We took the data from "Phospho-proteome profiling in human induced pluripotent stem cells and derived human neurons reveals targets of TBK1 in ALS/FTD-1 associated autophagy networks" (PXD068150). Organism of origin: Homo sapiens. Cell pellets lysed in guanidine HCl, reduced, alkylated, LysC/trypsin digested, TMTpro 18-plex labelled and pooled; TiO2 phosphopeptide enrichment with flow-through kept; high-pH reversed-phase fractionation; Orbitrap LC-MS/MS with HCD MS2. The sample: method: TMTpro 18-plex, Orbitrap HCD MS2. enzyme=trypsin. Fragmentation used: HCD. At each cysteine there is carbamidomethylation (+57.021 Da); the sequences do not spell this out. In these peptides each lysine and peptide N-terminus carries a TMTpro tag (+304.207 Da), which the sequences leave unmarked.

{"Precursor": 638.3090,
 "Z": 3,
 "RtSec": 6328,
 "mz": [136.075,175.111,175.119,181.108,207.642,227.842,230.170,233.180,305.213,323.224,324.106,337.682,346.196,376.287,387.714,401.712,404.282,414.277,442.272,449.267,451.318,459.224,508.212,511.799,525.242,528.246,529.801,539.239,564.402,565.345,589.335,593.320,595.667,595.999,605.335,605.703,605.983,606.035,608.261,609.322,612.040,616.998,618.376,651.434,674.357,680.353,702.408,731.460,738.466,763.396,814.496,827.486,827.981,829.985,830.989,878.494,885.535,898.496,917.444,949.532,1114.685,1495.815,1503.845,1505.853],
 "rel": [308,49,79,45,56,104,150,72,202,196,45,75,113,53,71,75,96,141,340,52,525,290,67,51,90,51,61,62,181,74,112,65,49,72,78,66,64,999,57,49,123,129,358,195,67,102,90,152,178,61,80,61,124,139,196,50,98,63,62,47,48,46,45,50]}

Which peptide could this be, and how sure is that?
HYS(ph)QDCSSIK [almost certain]

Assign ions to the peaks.
451.318 y1 | 564.402 y2 | 651.434 y3 | 738.466 y4 | 898.496 y5 | 442.272 b1 | 605.335 b2 | 508.212 b5^2 | 674.357 b3-H3PO4 | 337.682 b3-H3PO4^2 | 401.712 b4-H3PO4^2 | 917.444 b5-H3PO4 | 459.224 b5-H3PO4^2 | 539.239 b6-H3PO4^2 | 414.277 a1 | 136.075 immonium Y | 305.213 intact tag